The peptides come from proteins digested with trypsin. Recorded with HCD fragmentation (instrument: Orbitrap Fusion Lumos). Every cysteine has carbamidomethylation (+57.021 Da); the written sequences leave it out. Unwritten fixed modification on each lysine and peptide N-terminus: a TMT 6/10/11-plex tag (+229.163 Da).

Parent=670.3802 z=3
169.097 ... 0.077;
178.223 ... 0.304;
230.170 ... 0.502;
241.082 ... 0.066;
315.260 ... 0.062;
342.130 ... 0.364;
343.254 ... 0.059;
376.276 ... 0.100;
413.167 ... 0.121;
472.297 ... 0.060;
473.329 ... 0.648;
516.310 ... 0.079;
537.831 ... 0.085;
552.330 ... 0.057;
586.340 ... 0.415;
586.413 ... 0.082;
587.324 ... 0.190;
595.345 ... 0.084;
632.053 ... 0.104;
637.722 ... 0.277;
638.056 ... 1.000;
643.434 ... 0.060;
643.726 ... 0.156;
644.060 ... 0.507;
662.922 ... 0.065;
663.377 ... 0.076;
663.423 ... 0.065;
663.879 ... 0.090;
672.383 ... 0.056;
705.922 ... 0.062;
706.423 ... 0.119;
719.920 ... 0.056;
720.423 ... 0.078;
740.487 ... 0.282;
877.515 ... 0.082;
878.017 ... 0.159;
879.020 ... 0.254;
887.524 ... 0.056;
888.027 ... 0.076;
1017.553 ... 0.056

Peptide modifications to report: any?
Yes, phosphorylation on S7.

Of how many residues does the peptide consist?
A total of 12 residues.

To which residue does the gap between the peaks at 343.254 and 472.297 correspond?
The residue matching the gap of 129.043 is glutamate (E), residue mass 129.043.

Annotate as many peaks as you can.
376.28  y1 +K
473.33  y2 +P
586.41  y3 +L
643.43  y4 +G
740.49  y5 +P
343.25  b1 +L
472.30  b2 +E
587.32  b3 +D
516.31  b5++ +KS
662.92  y9-H3PO4++
586.34  b7-H3PO4++
663.38  b9-H3PO4++
719.92  b10-H3PO4++
315.26  a1
637.72  prec-H3PO4+++
230.17  tag ion
663.42  y9-H3PO4++ isotope
663.88  b9-H3PO4++ isotope
720.42  b10-H3PO4++ isotope

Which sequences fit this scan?
#1 LEDKSAS(+79.97)PGLPK	98%

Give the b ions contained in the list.
b1, b2, b3 and b5.

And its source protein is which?
Protein SET (Set, Q9EQU5), residues 24 to 35; it is shared, with other genes numbering 1.